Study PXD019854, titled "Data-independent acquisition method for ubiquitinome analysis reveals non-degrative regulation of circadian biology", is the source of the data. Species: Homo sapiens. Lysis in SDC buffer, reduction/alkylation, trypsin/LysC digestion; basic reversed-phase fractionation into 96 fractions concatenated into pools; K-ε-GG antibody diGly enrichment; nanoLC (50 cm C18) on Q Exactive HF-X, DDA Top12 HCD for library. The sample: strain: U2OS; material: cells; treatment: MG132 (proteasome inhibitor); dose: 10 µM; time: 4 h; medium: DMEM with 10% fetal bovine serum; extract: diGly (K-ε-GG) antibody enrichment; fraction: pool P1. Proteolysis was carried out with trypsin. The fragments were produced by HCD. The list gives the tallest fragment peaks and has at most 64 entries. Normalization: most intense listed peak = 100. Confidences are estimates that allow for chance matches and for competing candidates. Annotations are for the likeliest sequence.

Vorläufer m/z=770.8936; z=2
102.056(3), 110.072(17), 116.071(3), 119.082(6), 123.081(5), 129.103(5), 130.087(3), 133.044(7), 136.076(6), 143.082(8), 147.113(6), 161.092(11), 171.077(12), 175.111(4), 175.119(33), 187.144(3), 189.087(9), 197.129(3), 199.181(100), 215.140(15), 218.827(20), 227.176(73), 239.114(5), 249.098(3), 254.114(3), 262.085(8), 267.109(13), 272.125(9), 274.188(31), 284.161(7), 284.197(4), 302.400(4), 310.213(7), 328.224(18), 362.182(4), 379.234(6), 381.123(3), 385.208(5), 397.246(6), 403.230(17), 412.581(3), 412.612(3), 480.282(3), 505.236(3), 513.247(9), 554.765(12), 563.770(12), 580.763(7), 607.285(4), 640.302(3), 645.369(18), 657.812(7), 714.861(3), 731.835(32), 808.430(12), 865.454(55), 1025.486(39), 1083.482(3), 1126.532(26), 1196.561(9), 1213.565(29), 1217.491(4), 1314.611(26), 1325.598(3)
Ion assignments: 175.119 [y1], 274.188 [y2], 403.230 [y3], 645.369 [y4], 808.430 [y5], 865.454 [y6], 1025.486 [y7], 513.247 [y7²⁺], 1126.532 [y8], 563.770 [y8²⁺], 1213.565 [y9], 607.285 [y9²⁺], 1314.611 [y10], 657.812 [y10²⁺], 227.176 [b2], 328.224 [b3], 554.765 [y8-H2O²⁺], 310.213 [b3-H2O], 397.246 [b4-H2O], 199.181 [a2], 161.092 [internal-TS-CO], 171.077 [internal-TS-H2O], 187.144 [internal-LT-CO], 189.087 [internal-TS], 197.129 [internal-LT-H2O], 215.140 [internal-LT], 262.085 [internal-TC(cam)], 381.123 [internal-C(cam)GY], 102.056 [immonium E], 133.044 [immonium C(cam)], 136.076 [immonium Y]
Sequence: LLTSTC(cam)GYK(gg)EVR
Match probability: 99%
Runners-up: none
Modifications: carbamidomethylation on C6 and a diglycine remnant of ubiquitin on K9
Calculated mass: 1539.7715 Da
Explained intensity: 74%
Species: Homo sapiens